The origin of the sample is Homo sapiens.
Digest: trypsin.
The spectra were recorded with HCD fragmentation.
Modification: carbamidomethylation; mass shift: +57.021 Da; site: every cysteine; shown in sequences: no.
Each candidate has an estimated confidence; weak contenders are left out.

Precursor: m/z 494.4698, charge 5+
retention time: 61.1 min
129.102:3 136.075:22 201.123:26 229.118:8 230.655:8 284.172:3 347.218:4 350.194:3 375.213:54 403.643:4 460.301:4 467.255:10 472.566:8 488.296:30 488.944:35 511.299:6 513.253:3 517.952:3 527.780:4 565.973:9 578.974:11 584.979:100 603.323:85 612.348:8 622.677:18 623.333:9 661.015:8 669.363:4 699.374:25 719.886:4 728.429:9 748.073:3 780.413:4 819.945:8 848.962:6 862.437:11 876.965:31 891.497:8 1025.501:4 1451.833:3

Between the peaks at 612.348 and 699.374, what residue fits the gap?
The interval measures 87.026 and matches serine (S), residue mass 87.032.

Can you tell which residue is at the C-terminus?
Residue: lysine (K).

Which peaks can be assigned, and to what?
284.172 [y(2)], 511.299 [y(4)], 612.348 [y(5)], 699.374 [y(6)], 350.194 [y(6)^2+], 862.437 [y(7)], 1025.501 [y(8)], 513.253 [y(8)^2+], 669.363 [y(11)^2+], 719.886 [y(12)^2+], 517.952 [y(13)^3+], 819.945 [y(14)^2+], 565.973 [y(15)^3+], 876.965 [y(16)^2+], 584.979 [y(16)^3+], 622.677 [y(17)^3+], 661.015 [y(18)^3+], 375.213 [b(3)], 488.296 [b(4)], 603.323 [b(5)], 129.102 [y(1)-H2O], 347.218 [a(3)], 460.301 [a(4)], 201.123 [internal-SL], 229.118 [internal-ID], 136.075 [imm(Y)]

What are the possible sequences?
RFAIDIGGSLTKLAYYSTVQHK
Conf.: 99%